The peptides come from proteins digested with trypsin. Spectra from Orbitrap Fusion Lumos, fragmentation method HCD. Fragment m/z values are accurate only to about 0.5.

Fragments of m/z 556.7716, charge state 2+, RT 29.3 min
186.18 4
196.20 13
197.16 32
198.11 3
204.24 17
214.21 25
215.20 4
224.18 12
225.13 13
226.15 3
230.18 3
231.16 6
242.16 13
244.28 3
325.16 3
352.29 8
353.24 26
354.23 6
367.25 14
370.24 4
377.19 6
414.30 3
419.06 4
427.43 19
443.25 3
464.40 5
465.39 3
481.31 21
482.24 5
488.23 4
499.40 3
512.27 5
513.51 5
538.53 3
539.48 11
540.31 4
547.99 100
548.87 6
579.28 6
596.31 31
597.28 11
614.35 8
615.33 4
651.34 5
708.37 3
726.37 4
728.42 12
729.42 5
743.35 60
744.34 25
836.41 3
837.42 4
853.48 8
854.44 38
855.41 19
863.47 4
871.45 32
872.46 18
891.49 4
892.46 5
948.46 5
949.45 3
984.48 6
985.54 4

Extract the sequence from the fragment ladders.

Charge 2+ and m/z 556.7716 put the neutral mass of the precursor at 1111.529 Da.

The y series is read from the C-terminus and starts from water plus a proton (19.018):
y2 204.24: +185.22 = maybe A + N, or G + K/Q; order not shown
y3 367.25: +163.01 = Y
y4 481.31: +114.06 = N
y5 596.31: +115.00 = D
y6 743.35: +147.04 = F
y7 871.45: +128.10 = K/Q
y8 984.48: +113.03 = L/I
The gap from the last y ion to the whole peptide (MH+) is 128.06, which corresponds to K/Q

Beginning at a proton (1.007), read the b ions from the N-terminus:
b2 242.16: +241.15 = maybe K/Q + L/I; order not shown
b3 370.24: +128.08 = K/Q

Reading, N- to C-terminus: (K/Q)L(K/Q)FDNY[185.22 Da] (unresolved stretches are given as masses). Mass does not tell L from I, so L stands for either.

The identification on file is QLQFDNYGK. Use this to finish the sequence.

GK accounts for the 185.22 gap (calc. 185.116).
The peptide's calculated mass is 1111.530 Da.

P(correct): 0.99
Fragment assignments:
186.18 → y2-H2O
204.24 → y2
214.21 → a2
224.18 → b2-H2O
225.13 → b2-NH3
242.16 → b2
352.29 → b3-H2O
353.24 → b3-NH3
354.23 → b3-NH3 M+1
367.25 → y3
370.24 → b3
427.43 → y7-H2O++
481.31 → y4
482.24 → y4 M+1
499.40 → b4-H2O
547.99 → parent-H2O++
579.28 → y5-NH3
596.31 → y5
597.28 → y5 M+1
614.35 → b5-H2O
726.37 → y6-NH3
728.42 → b6-H2O
743.35 → y6
744.34 → y6 M+1
853.48 → y7-H2O
854.44 → y7-NH3
855.41 → y7-NH3 M+1
871.45 → y7
872.46 → y7 M+1
891.49 → b7-H2O
892.46 → b7-NH3
948.46 → b8-H2O
984.48 → y8
985.54 → y8 M+1